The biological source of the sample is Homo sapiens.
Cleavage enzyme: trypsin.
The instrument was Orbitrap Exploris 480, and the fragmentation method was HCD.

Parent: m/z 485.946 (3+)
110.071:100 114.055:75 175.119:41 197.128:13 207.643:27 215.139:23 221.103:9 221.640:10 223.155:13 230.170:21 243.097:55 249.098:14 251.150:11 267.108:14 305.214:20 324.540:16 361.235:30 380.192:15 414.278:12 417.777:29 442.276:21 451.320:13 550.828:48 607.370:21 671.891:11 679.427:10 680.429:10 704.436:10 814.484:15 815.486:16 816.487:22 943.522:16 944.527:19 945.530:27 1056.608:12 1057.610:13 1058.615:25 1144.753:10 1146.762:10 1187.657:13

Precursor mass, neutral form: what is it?
The expression (m/z − 1.00728) × 3 evaluates to 1454.816 Da.

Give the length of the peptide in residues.
Its length is 10 residues.

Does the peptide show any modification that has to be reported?
Yes, record acetylation on the N-terminus and a TMTpro tag on K9.

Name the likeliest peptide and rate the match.
[+42.0106]-AELEHLGGK[+304.2071]R
Chance of being right: 0.99
Next best: none close

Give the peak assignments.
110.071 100 immonium H
114.055 75 b1
175.119 41 y1
197.128 13 ?
207.643 27 ?
215.139 23 ?
221.103 9 ?
221.640 10 ?
223.155 13 internal HL-CO
230.170 21 ?
243.097 55 b2
249.098 14 internal EH-H2O
251.150 11 internal HL
267.108 14 internal EH
305.214 20 cleaved tag
324.540 16 ?
361.235 30 y4^2
380.192 15 internal LEH
414.278 12 ?
417.777 29 y5^2
442.276 21 ?
451.320 13 ?
550.828 48 y7^2
607.370 21 y8^2
671.891 11 y9^2
679.427 10 ?
680.429 10 ?
704.436 10 y4-NH3
814.484 15 ?
815.486 16 ?
816.487 22 ?
943.522 16 ?
944.527 19 ?
945.530 27 ?
1056.608 12 ?
1057.610 13 ?
1058.615 25 ?
1144.753 10 ?
1146.762 10 ?
1187.657 13 ?

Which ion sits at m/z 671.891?
m/z 671.891: y9^2, the last 9 residues (ELEHLGGKR), charge 2+.

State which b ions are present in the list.
b1 and b2.